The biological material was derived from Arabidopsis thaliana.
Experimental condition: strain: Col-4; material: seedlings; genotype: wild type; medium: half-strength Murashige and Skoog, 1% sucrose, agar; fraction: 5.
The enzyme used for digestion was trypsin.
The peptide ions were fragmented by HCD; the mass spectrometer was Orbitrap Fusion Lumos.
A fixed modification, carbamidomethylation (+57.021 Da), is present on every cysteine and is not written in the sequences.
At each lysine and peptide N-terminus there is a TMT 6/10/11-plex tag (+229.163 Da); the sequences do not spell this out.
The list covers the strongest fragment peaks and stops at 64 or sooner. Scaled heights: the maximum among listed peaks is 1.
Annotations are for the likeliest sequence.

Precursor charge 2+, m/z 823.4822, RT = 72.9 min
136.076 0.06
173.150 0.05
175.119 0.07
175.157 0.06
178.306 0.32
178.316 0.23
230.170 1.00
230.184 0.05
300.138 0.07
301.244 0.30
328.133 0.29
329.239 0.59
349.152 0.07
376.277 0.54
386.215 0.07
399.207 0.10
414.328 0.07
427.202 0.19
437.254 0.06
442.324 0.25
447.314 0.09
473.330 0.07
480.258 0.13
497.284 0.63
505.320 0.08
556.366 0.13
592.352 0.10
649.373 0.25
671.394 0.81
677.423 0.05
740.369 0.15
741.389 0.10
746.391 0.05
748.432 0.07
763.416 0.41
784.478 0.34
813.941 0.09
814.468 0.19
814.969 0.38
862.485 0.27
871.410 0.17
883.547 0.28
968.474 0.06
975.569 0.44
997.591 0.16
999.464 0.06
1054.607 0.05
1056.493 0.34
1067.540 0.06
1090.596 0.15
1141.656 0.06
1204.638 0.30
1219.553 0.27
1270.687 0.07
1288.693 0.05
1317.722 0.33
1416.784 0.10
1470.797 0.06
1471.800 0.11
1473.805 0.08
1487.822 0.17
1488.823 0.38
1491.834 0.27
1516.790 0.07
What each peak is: 376.28 (y1); 505.32 (y2); 592.35 (y3); 649.37 (y4); 763.42 (y5); 862.49 (y6); 975.57 (y7); 1090.60 (y8); 1204.64 (y9); 1317.72 (y10); 329.24 (b1); 442.32 (b2); 556.37 (b3); 671.39 (b4); 784.48 (b5); 883.55 (b6); 997.59 (b7); 1054.61 (b8); 1270.69 (b10); 746.39 (y5-NH3); 301.24 (a1); 414.33 (a2); 814.47 (p-H2O(2+)); 814.97 (p-NH3(2+)); 230.17 (cleaved tag)
Suggested sequence: VINDLVNGSEK
P(correct): 0.99
Other candidates: none close
PTMs: only the fixed ones; Monoisotopic mass: 1644.9452 Da; Precursor error: +2.8 ppm; Bonds covered: 10 of 10; Neutral mass: 1644.950 Da; Stretches of unproven order: none